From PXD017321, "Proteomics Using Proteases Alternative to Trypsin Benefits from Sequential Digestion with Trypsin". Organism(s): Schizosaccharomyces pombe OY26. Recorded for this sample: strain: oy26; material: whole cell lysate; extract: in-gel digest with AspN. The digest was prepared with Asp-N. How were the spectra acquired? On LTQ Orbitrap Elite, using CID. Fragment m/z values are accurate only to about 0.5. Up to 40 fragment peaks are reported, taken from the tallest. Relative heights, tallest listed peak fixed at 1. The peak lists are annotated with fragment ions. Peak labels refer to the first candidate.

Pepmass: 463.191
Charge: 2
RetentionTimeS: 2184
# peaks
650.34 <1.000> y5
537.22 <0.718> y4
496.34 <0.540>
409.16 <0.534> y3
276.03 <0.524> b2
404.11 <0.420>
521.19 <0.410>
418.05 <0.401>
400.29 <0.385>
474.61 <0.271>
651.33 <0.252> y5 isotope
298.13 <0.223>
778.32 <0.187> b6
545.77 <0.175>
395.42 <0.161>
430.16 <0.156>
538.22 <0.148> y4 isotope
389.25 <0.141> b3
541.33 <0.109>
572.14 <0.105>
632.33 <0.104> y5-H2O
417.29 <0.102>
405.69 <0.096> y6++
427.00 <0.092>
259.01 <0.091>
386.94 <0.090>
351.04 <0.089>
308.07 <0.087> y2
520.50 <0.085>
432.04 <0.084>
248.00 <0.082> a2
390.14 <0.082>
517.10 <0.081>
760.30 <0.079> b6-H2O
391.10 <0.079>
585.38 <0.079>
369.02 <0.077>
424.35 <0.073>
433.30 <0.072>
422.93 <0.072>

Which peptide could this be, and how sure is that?
#1 DC(+57.02)IKTC(+57.02)E | confident